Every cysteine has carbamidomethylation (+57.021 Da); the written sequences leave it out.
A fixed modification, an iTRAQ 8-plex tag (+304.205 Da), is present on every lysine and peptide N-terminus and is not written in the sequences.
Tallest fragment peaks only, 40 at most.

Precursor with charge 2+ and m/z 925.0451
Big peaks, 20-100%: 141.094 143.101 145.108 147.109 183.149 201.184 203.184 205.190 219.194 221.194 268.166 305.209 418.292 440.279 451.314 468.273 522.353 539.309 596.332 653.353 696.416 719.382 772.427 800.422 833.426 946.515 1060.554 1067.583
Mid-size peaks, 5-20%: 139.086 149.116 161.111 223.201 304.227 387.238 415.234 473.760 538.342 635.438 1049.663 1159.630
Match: YAGGFPIGFLAK 99%
Elemental formula: C76[13C]14H137N19[15N]2O20 | Calculated monoisotopic mass: 1848.0759 Da | Matched intensity: 42% | Backbone bonds with an ion: 9 of 11 | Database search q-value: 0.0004 | Protein: Transmembrane 9 superfamily member (PHATR_25752, B5Y536) | Residues: 148-159 | Organism: Phaeodactylum tricornutum | Measured neutral mass: 1848.076 Da | Order not shown by the fragments: P6-G8
Annotation: internal-PIG = 268.17 | whole tag = 305.21 | internal-GFPI = 415.23 | a1 = 440.28 | y1 = 451.31 | b1 = 468.27 | y2 = 522.35 | b2 = 539.31 | b3 = 596.33 | y3 = 635.44 | b4 = 653.35 | a5 = 772.43 | b5 = 800.42 | y7 = 1049.66 | b8 = 1067.58

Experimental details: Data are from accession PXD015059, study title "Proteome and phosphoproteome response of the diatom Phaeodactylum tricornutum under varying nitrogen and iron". Taxon: Phaeodactylum tricornutum. Sample conditions: material: cells. The proteins underwent trypsin digestion. The data come from LTQ Orbitrap Velos.